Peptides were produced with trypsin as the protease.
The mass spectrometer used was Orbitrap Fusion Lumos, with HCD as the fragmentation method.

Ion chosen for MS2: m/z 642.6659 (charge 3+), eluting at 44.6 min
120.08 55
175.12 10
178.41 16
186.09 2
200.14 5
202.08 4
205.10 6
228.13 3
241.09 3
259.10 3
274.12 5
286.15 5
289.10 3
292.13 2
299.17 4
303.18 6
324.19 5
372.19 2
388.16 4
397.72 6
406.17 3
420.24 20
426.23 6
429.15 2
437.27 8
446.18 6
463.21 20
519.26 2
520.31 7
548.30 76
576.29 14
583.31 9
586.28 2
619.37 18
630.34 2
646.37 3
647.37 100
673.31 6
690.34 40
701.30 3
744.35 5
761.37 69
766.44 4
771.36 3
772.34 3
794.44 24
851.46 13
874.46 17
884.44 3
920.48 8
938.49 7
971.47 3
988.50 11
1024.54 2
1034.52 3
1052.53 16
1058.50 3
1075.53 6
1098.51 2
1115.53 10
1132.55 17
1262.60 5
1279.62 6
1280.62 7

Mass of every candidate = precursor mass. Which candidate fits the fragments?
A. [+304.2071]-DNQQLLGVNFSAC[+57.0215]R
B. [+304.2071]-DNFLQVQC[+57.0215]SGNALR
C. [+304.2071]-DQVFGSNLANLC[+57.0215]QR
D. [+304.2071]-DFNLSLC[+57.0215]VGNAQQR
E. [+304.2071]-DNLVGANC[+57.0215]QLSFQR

C

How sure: 99%
Fragment assignments: 120.08: immonium F; 175.12: y_1; 186.09: internal-AN; 200.14: internal-QV-CO; 202.08: internal-SN; 205.10: internal-FG; 228.13: internal-QV; 241.09: internal-GSN-H2O; 259.10: internal-GSN; 274.12: internal-FGS-H2O; 286.15: y_2-NH3; 289.10: internal-C[+57.0215]Q; 292.13: internal-FGS; 299.17: internal-NLA; 303.18: y_2; 372.19: internal-GSNL; 388.16: internal-NLC[+57.0215]; 406.17: internal-FGSN; 420.24: b_1; 446.18: y_3-NH3; 463.21: y_3; 520.31: a_2; 548.30: b_2; 576.29: y_4; 619.37: a_3; 630.34: b_3-NH3; 647.37: b_3; 673.31: y_5-NH3; 690.34: y_5; 744.35: y_6-NH3; 761.37: y_6; 766.44: a_4; 794.44: b_4; 851.46: b_5; 874.46: y_7; 920.48: b_6-H2O; 938.49: b_6; 971.47: y_8-NH3; 988.50: y_8; 1024.54: a_7; 1034.52: b_7-H2O; 1052.53: b_7; 1058.50: y_9-NH3; 1075.53: y_9; 1115.53: y_10-NH3; 1132.55: y_10; 1262.60: y_11-NH3; 1279.62: y_11; 1280.62: y_11 isotope